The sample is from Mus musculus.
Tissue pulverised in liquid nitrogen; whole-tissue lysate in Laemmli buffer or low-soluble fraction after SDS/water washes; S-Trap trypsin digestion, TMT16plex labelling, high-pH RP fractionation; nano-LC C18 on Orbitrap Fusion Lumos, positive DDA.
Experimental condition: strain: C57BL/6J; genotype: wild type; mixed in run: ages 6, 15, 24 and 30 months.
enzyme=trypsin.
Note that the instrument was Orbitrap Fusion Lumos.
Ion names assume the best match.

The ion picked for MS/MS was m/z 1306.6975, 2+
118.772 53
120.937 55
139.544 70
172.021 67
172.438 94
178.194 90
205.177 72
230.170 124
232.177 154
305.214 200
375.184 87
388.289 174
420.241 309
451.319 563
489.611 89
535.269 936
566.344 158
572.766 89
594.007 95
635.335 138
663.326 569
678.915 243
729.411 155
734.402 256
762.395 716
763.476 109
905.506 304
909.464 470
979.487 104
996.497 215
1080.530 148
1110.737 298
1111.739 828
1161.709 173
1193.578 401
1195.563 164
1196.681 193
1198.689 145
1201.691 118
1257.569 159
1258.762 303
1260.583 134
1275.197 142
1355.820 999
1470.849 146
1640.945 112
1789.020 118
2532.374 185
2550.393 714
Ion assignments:
* 451.32 = y1+
* 566.34 = y2+
* 729.41 = y3+
* 1161.71 = y4+
* 1258.76 = y5+
* 1355.82 = y6+
* 420.24 = b1+
* 535.27 = b2+
* 663.33 = b3+
* 762.40 = b4+
* 909.46 = b5+
* 996.50 = b6+
* 1257.57 = b8+
* 1193.58 = b8-CH4SO+
* 635.34 = a3+
* 734.40 = a4+
* 905.51 = internal PPK[TMTpro]YD
* 305.21 = whole tag
Plausible peptides:
1. [TMTpro]-DDQVFSM[Oxidation]NPPK[TMTpro]YDK[TMTpro] [very high]
Modified residues: a TMTpro tag on the N-terminus, oxidation on M7, a TMTpro tag on K11 and a TMTpro tag on K14
Elemental formula: C98[13C]21H185N21[15N]6O35S
Theoretical neutral mass: 2611.3774 Da
Cleavages seen: 12 of 13
Protein match: Myosin-4 (Myh4, Q5SX39)
Protein positions: 74-87